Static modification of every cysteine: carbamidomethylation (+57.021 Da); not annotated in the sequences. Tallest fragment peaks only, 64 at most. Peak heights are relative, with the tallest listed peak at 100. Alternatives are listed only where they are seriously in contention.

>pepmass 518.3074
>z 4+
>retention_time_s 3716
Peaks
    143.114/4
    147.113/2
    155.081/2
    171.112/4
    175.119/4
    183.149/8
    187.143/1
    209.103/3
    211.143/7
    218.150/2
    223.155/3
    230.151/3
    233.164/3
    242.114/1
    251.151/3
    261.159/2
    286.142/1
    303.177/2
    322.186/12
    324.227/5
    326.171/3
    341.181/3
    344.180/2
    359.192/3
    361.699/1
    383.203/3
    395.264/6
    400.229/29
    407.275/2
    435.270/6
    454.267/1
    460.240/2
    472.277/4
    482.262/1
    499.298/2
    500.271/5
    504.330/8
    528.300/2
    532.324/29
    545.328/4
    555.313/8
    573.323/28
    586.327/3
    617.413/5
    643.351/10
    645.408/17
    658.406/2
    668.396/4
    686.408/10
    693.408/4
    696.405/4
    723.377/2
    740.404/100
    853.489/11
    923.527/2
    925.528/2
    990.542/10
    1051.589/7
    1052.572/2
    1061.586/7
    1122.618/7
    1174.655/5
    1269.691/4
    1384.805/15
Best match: TKETLIPILAHIPGSVPQR (near certain)
Mods: none
Error: +0.4 ppm
Share of listed intensity explained: 82%
Bonds covered: 15 of 18
Protein: Carboxymethylenebutenolidase (SMACR_07279, A0A8S8ZN25)
Species: Sordaria macrospora
Observed mass: 2069.200 Da
Residues the ladder does not order: T1-K2, P7-L9
Fragment matches: 175.119 (y1) | 303.177 (y2) | 400.229 (y3) | 499.298 (y4) | 586.327 (y5) | 643.351 (y6) | 740.404 (y7) | 853.489 (y8) | 990.542 (y9) | 1061.586 (y10) | 1384.805 (y13) | 230.151 (b2) | 359.192 (b3) | 460.240 (b4) | 573.323 (b5) | 686.408 (b6) | 383.203 (y3-NH3) | 723.377 (y7-NH3) | 361.699 (y7-H2O^2+) | 341.181 (b3-H2O) | 555.313 (b5-H2O) | 668.396 (b6-H2O) | 532.324 (b10-NH3^2+) | 545.328 (a5) | 155.081 (PG internal) | 183.149 (IP-CO internal) | 209.103 (AH internal) | 211.143 (IP internal) | 223.155 (HI-CO internal) | 242.114 (PGS internal) | 251.151 (HI internal) | 322.186 (LAH internal) | 324.227 (LIP internal) | 326.171 (ETL-H2O internal) | 344.180 (ETL internal) | 395.264 (PILA internal) | 435.270 (ILAH internal) | 472.277 (KETL internal) | 645.408 (PILAHI internal)
Probably co-isolated: VALFAGANIHDIIAK [z=3] - 147.113 (y1) | 171.112 (b2) | 218.150 (y2) | 696.405 (y6) | 923.527 (y8) | 1051.589 (y10) | 1122.618 (y11) | 1269.691 (y12)

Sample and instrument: Sample source (organism): Sordaria macrospora. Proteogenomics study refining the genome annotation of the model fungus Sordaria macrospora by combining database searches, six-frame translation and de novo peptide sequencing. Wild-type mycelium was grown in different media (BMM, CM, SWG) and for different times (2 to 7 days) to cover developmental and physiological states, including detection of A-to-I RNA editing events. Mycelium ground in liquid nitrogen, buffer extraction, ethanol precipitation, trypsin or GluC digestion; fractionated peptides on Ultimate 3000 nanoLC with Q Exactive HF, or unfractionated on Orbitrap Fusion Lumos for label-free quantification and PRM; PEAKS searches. The peptides come from proteins digested with trypsin.